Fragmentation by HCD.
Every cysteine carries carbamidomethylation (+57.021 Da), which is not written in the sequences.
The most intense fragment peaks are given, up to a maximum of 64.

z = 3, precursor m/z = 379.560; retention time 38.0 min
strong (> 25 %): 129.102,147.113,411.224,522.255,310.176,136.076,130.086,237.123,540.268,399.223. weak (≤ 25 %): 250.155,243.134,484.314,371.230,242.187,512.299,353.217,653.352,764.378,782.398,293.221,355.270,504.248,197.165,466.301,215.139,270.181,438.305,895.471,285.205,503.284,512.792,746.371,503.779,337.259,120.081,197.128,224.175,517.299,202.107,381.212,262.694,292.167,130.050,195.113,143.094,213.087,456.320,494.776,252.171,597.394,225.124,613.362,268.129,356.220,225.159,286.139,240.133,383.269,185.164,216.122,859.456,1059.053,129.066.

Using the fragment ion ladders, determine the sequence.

For the precursor at m/z 379.560 in charge state 3+, the neutral mass is 1135.658 Da.

From the C-terminus, the y series, with water plus one proton (19.018) as its origin:
y1 147.113: +128.095 = K
y2 310.176: +163.063 = Y
y3 411.224: +101.048 = T
y4 540.268: +129.044 = E
y5 653.352: +113.084 = L/I
y6 782.398: +129.046 = E
y7 895.471: +113.073 = L/I
Remaining mass between the last y ion and MH+: 241.19 = a gap, perhaps K + L/I

b series read N-terminus first; origin at a proton (1.007):
b2 242.187: +241.180 = a gap, perhaps K + L/I
b3 355.270: +113.083 = L/I
b4 484.314: +129.044 = E
b5 597.394: +113.080 = L/I

These steps get as far as <gap 241.180>LELETYK, leaving the gaps open. Each L may be isoleucine.

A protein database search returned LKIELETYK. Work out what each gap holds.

241.180 = LK (calculated 241.179)
Total: 1135.649 Da calculated, 1135.658 Da from the precursor.

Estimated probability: 0.90
Interpreted peaks:
* 129.102 = y1-18
* 147.113 = y1
* 411.224 = y3
* 522.255 = y4-18
* 310.176 = y2
* 136.076 = Y immonium
* 130.086 = y1-17
* 540.268 = y4
* 243.134 = internal IE
* 484.314 = b4
* 371.230 = internal KIE
* 242.187 = b2
* 353.217 = internal KIE-18
* 653.352 = y5
* 764.378 = y6-18
* 782.398 = y6
* 355.270 = b3
* 466.301 = b4-18
* 215.139 = internal IE-28
* 895.471 = y7
* 503.284 = y8-18(2+)
* 503.779 = y8-17(2+)
* 337.259 = b3-18
* 224.175 = b2-18
* 292.167 = y2-18
* 456.320 = a4
* 597.394 = b5
* 225.124 = internal IE-18
* 356.220 = internal IEL
* 225.159 = b2-17